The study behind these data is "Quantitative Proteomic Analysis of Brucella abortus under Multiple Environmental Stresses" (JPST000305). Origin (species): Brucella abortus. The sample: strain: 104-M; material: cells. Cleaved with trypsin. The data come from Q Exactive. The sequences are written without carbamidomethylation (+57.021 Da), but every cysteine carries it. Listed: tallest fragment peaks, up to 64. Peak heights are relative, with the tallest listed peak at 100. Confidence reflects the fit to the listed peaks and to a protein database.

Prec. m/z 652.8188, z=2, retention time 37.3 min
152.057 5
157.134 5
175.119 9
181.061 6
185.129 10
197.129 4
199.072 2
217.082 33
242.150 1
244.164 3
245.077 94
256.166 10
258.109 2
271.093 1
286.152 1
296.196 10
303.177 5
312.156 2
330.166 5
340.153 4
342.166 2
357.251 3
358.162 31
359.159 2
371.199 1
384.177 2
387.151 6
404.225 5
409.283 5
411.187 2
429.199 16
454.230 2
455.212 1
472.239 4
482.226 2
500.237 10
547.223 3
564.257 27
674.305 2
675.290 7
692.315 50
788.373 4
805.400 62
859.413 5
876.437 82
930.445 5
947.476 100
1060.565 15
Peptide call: DEIAALQCTQR
Estimated confidence: 0.99
PTMs: only the fixed ones; Precursor mass error: +3.1 ppm; Bonds covered: 9 of 10; Protein match: PyrC-1, dihydroorotase, multifunctional complex type protein (pyrC-1, Q57E74); Organism: Brucella abortus; Observed mass: 1303.623 Da
Assigned peaks:
152.057 5 ?
157.134 5 int IA-CO
175.119 9 y1
181.061 6 ?
185.129 10 int IA
197.129 4 ?
199.072 2 ?
217.082 33 a2
242.150 1 int LQ
244.164 3 ?
245.077 94 b2
256.166 10 int IAA
258.109 2 ?
271.093 1 ?
286.152 1 y2-NH3
296.196 10 ?
303.177 5 y2
312.156 2 ?
330.166 5 a3
340.153 4 b3-H2O
342.166 2 ?
357.251 3 ?
358.162 31 b3
359.159 2 ?
371.199 1 ?
384.177 2 ?
387.151 6 ?
404.225 5 y3
409.283 5 ?
411.187 2 b4-H2O
429.199 16 b4
454.230 2 ?
455.212 1 ?
472.239 4 a5
482.226 2 b5-H2O
500.237 10 b5
547.223 3 ?
564.257 27 y4
674.305 2 y5-H2O
675.290 7 y5-NH3
692.315 50 y5
788.373 4 y6-NH3
805.400 62 y6
859.413 5 y7-NH3
876.437 82 y7
930.445 5 y8-NH3
947.476 100 y8
1060.565 15 y9